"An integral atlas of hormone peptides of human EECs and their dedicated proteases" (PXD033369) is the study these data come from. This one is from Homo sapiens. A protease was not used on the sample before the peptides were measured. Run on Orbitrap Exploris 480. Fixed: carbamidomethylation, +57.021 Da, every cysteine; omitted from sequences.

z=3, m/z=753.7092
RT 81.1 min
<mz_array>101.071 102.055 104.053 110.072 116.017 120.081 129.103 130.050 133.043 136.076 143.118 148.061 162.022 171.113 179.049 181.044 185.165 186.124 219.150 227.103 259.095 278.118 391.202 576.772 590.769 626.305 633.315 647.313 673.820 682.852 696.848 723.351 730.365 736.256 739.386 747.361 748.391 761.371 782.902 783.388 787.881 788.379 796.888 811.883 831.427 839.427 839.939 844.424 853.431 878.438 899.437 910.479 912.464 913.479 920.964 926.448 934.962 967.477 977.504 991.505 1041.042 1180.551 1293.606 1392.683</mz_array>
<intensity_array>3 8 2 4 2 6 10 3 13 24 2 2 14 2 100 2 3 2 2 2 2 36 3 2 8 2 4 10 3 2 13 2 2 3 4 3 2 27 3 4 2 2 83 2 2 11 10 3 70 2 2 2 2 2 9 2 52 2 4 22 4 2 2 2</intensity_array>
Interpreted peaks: y(1)+ +C = 179.05, y(2)+ +V = 278.12, y(3)+ +L = 391.20, b(5)+ = 626.31, b(6)+ +L = 739.39, b(10)++ = 590.77, b(11)++ +L = 647.31, b(12)+ +V = 1392.68, b(12)++ = 696.85, b(13)++ +E = 761.37, b(14)++ +A = 796.89, b(15)++ +L = 853.43, b(16)++ +Y = 934.96, b(17)++ +L = 991.51, b(18)++ +V = 1041.04, b(14)-H2O++ = 787.88, b(14)-NH3++ = 788.38, b(15)-H2O++ = 844.42, b(16)-NH3++ = 926.45, a(2)+ = 219.15, Q immonium = 101.07, E immonium = 102.06, H immonium = 110.07, F immonium = 120.08, C(cam) immonium = 133.04, Y immonium = 136.08
Proposed peptides:
1. FVNQHLCGSHLVEALYLVC (99%)
PTMs: only the fixed ones
Backbone bonds with an ion: 11 of 18
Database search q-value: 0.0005
Residues the ladder does not order: F1-H5, C7-H10